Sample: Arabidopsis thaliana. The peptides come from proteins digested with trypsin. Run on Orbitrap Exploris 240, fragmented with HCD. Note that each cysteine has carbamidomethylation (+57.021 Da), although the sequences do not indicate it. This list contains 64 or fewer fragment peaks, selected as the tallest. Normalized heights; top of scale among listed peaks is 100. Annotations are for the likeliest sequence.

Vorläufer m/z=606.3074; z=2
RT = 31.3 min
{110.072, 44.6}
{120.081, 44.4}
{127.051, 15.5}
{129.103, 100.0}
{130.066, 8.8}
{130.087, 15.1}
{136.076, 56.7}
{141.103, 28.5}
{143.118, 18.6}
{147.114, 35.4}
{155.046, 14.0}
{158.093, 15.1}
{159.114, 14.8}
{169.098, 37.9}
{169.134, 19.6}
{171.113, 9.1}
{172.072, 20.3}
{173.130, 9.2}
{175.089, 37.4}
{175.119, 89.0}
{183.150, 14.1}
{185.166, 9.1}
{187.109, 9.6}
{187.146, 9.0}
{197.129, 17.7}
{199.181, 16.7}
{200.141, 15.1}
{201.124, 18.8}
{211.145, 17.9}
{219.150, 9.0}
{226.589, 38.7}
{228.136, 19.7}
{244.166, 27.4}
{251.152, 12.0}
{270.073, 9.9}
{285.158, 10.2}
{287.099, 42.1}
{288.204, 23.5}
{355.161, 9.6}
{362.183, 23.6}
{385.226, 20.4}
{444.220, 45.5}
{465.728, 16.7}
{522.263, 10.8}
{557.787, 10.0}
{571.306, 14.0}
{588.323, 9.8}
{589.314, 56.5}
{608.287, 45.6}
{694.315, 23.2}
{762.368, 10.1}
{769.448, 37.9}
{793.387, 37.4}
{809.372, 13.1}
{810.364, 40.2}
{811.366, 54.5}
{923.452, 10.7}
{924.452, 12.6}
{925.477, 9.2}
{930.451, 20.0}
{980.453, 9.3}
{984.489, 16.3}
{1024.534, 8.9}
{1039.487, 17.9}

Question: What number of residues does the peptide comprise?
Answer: The peptide has 10 residues.

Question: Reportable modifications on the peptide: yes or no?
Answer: No, none.

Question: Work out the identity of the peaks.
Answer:
| m/z | ion |
|---|---|
| 110.072 | Imm-H |
| 120.081 | Imm-F |
| 141.103 | a2+ |
| 158.093 | y1-NH3+ |
| 169.098 | b2+ |
| 175.119 | y1+ |
| 465.728 | y7++ |
| 522.263 | y8++ |
| 557.787 | y9++ |
| 694.315 | y5+ |
| 793.387 | y6+ |
| 930.451 | y7+ |

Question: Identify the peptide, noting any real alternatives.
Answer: PALHVEENFR (prob. 0.90)

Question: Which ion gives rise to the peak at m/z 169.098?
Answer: The ion at m/z 169.098 is b2+, corresponding to the first 2 residues (PA), charge 1+.

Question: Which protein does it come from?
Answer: Porphobilinogen deaminase, chloroplastic (HEMC, Q43316), residues 214 to 223 (shared; other genes: 1).

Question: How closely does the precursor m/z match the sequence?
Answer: The mass error is -7.6 ppm, as the calculated m/z is 606.3120.

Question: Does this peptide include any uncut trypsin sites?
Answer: None.